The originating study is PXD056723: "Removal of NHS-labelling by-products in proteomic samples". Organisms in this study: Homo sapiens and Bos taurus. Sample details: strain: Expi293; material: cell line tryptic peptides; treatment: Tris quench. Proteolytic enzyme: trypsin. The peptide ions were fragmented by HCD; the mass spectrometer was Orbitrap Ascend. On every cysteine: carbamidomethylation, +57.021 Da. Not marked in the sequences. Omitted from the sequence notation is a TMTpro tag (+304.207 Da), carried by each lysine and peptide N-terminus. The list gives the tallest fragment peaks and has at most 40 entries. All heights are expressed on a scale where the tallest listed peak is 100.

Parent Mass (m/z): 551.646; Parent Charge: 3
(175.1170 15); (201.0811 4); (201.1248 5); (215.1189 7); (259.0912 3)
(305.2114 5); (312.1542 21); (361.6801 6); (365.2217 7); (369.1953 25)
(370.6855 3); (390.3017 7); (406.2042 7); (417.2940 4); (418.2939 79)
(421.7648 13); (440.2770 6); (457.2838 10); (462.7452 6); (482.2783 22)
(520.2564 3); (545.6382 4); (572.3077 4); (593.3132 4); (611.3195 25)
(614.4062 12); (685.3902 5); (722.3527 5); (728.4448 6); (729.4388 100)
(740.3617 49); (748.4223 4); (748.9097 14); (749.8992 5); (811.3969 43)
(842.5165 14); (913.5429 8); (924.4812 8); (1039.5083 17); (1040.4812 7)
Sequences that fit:
- LPVDLAEELGHR [confident]
PTMs: only the fixed ones | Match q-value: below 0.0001 | Protein: Cyclin-dependent kinase inhibitor 2A (CDKN2A, P42771) | Location: 113-124 | Protein's organism: Homo sapiens | Neutral mass: 1651.916 Da
Peaks accounted for:
175.1170	y1
259.0912	internal EE
305.2114	tag ion
312.1542	internal PVD
361.6801	y6-H2O 2+
369.1953	y3
370.6855	y6 2+
390.3017	a1
406.2042	y7 2+
418.2939	b1
462.7452	y8 2+
482.2783	y4
520.2564	y9 2+
545.6382	prec-H2O 3+
593.3132	y5-H2O
611.3195	y5
722.3527	y6-H2O
729.4388	b4
740.3617	y6
811.3969	y7
842.5165	b5
924.4812	y8
1039.5083	y9